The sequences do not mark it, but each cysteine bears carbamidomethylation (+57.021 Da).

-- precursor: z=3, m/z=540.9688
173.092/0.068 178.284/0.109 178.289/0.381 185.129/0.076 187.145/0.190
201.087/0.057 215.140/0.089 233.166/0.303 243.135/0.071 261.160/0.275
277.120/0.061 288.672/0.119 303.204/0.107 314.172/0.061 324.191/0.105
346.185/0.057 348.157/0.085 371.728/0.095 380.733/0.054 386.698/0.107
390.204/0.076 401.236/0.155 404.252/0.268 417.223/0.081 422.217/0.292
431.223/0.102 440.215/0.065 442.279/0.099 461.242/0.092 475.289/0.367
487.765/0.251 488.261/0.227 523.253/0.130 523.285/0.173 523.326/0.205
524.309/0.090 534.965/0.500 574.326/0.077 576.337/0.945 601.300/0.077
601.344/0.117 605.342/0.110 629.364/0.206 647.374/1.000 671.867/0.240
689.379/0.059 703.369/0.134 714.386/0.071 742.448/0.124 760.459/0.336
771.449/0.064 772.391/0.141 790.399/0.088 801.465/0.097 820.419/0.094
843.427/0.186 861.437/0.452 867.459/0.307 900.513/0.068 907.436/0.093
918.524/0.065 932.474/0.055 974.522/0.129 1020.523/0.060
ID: IFEALESALATATK[Formyl]K
Match confidence: good, 90%
Mods: formylation on K14; Elemental formula: C73H121N17O24; Precursor mass error: +4.6 ppm; Intensity explained: 65%; Backbone bonds with an ion: 12 of 14; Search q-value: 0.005
Peak annotations:
y2	303.204
y3	404.252
y4	475.289
y5	576.337
y5++	288.672
y6	647.374
y6++	324.191
y7	760.459
y7++	380.733
y9	918.524
b2	261.160
b3	390.204
b4	461.242
b5	574.326
b6	703.369
b7	790.399
b8	861.437
b9	974.522
y6-H2O	629.364
y7-H2O	742.448
y7-H2O++	371.728
y9-H2O	900.513
y13-H2O++	671.867
b7-H2O	772.391
b8-H2O	843.427
a2	233.166
parent-H2O+++	534.965
internal-AT	173.092
internal-AL	185.129
internal-EA	201.087
internal-LE-CO	215.140
internal-LE	243.135
internal-FE	277.120
internal-EAL	314.172
internal-FEA	348.157

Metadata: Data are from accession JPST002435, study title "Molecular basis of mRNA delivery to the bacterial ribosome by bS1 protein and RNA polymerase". The sample was prepared from Escherichia coli. Conditions of this sample: fraction: peptide SEC fraction 9. The protease here was trypsin. Spectra from Orbitrap Fusion Lumos, fragmentation method HCD.